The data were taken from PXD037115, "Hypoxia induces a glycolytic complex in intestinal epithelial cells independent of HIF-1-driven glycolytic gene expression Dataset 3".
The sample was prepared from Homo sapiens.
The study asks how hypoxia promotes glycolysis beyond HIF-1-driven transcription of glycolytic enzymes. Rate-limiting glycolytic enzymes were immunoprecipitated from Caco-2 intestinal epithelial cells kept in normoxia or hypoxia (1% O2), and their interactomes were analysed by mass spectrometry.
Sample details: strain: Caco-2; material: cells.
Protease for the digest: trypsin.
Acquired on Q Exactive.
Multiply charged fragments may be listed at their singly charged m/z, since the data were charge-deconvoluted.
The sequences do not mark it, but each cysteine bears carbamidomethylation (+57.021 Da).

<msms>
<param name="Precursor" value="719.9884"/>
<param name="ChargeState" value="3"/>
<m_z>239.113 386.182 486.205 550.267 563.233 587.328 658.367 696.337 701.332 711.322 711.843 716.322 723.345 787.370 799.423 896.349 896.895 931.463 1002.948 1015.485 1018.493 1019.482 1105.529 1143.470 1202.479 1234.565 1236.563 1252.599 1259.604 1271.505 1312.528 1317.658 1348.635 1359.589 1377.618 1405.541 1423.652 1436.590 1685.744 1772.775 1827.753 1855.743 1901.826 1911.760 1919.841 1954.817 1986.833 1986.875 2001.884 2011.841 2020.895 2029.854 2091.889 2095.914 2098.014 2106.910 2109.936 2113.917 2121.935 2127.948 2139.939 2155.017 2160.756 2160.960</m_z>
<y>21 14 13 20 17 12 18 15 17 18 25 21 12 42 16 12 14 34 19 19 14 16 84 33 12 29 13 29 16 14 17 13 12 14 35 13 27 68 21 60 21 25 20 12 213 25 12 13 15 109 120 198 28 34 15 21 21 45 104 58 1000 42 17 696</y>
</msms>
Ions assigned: 587.328 = y_5; 658.367 = y_6; 931.463 = y_9; 1018.493 = y_10; 1105.529 = y_11; 1685.744 = y_17; 1772.775 = y_18; 1919.841 = y_19; 2020.895 = y_20; 239.113 = b_2; 386.182 = b_3; 787.370 = b_8; 1855.743 = b_18; 1954.817 = b_19; 2011.841 = b_20; 1901.826 = y_19-H2O; 1827.753 = a_18
Candidate sequences:
1. HTFSGVASVESSSGEAFHVGK + a calcium ion in place of two protons (+37.947 Da) (site open), probable
Protein: Alpha-2-HS-glycoprotein (AHSG, P12763) | Protein positions: 313-333 | Species: Bos taurus | Measured neutral mass: 2156.943 Da